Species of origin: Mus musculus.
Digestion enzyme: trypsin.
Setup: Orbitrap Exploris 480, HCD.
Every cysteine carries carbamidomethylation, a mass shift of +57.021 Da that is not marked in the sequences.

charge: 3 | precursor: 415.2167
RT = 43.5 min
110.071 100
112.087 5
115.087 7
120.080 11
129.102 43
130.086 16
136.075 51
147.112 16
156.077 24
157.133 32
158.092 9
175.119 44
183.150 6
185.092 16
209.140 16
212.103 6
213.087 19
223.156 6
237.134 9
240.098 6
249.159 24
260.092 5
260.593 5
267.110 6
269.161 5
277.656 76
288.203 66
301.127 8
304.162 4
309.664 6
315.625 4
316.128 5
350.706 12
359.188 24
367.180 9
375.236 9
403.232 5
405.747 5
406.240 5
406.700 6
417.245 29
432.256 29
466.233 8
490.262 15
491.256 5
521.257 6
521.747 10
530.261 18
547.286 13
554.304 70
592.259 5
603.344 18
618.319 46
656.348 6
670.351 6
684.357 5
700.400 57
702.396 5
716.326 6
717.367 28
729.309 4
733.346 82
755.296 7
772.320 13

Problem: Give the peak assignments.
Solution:
112.087  Imm-R-NH3
157.133  a2
158.092  y1-NH3
175.119  y1
288.203  y2
403.232  y3
466.233  y7++
521.257  y8-H2O++
521.747  y8-NH3++
530.261  y8++
656.348  y5-NH3

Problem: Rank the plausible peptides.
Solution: ALQEENRDLR [99%]
Likely interfering peptide: KPIDSLR (2+, m/z 414.75): y3 375.236, y4 490.262, y5 603.344, y6 700.400